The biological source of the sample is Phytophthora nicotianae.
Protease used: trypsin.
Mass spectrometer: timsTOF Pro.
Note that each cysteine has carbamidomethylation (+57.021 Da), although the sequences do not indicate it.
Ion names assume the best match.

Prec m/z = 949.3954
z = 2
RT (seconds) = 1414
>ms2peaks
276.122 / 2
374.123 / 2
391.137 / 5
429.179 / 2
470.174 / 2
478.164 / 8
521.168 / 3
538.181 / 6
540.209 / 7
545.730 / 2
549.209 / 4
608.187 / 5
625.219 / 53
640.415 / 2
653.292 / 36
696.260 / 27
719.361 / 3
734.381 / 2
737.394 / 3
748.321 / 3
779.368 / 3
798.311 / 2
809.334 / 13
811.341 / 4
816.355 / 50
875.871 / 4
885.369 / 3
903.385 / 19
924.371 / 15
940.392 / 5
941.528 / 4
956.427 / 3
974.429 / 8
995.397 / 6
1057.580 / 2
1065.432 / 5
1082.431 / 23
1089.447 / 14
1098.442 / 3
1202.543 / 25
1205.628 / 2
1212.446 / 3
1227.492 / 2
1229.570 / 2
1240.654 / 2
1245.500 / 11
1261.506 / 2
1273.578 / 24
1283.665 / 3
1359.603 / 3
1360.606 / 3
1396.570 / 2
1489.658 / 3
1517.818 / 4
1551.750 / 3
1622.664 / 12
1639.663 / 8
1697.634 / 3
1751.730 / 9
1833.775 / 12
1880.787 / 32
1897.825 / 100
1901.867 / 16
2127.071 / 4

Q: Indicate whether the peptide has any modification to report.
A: Yes. Modification(s): oxidation on M14.

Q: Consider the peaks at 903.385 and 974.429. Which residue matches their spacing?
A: The gap amounts to 71.044; the matching residue is alanine (A) at residue mass 71.037.

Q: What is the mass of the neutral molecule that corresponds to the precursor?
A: 1896.776 Da, which is the difference m/z − 1.00728 multiplied by 2.

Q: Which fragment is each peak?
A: 276.122 = y2 +QE; 538.181 = y4 +M(+15.99)D; 625.219 = y5 +S; 696.260 = y6 +A; 809.334 = y7 +L; 924.371 = y8 +D; 995.397 = y9 +A; 1082.431 = y10 +S; 1245.500 = y11 +Y; 540.209 = b5; 653.292 = b6 +L; 816.355 = b7 +Y; 903.385 = b8 +S; 974.429 = b9 +A; 1089.447 = b10 +D; 1202.543 = b11 +L; 1273.578 = b12 +A; 1360.606 = b13 +S; 1622.664 = b15 +M(+15.99)D; 875.871 = b16^2 +Q; 374.123 = y3-17; 608.187 = y5-17; 1227.492 = y11-18; 885.369 = b8-18; 956.427 = b9-18; 940.392 = precursor-18^2; 478.164 = SM(+15.99)DQ internal

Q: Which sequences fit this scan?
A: {"HSDEALYSADLASM(+15.99)DQE": "firm, 99%"}

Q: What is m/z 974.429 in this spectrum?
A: The ion observed at m/z 974.429 is b9. It represents the first 9 residues (HSDEALYSA), charge 1+.

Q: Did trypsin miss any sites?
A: None were missed.

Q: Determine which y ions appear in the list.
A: y2, y4, y5, y6, y7, y8, y9, y10 and y11.